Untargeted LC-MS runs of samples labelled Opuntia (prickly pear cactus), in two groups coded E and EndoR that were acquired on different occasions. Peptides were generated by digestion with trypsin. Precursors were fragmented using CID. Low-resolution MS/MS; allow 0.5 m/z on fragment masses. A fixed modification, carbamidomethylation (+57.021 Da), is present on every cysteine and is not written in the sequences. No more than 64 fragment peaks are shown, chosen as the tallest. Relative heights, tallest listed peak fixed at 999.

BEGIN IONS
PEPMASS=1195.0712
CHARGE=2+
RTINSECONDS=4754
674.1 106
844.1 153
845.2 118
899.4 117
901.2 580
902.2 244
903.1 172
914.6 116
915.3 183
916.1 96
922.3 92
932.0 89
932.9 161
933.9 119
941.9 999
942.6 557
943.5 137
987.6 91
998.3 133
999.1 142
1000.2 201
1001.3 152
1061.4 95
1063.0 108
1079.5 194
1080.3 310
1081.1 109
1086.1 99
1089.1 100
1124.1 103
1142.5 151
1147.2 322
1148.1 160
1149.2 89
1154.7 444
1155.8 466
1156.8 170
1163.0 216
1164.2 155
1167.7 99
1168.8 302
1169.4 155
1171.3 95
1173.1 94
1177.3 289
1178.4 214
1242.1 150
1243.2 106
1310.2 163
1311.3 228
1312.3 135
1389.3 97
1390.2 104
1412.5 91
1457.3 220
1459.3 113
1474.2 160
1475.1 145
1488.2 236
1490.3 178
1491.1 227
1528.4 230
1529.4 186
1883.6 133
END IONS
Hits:
1. YDDLPEQAFYM(ox)VGGIDEVIAK	high
Modifications: oxidation on M11 | Theoretical neutral mass: 2388.1195 Da | Precursor error: +3.5 ppm | Bond coverage: 10 of 20 | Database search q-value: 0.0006 | Order not shown by the fragments: Y1-D3, P5-Q7, G14-I15, D16-K21
Fragment assignments: 674.1 (y6), 844.1 (y8 +GI), 901.2 (y9 +G), 1000.2 (y10 +V), 1147.2 (y11 +M(ox)), 1310.2 (y12 +Y), 1457.3 (y13 +F), 1528.4 (y14 +A), 941.9 (y17^2+ +PEQ), 998.3 (y18^2+ +L), 932.0 (b8), 1242.1 (b10 +FY), 1389.3 (b11 +M(ox)), 1488.2 (b12 +V), 902.2 (y9 M+1), 1001.3 (y10 M+1), 1148.1 (y11 M+1), 1243.2 (b10 M+1), 1390.2 (b11 M+1), 1529.4 (y14 M+1)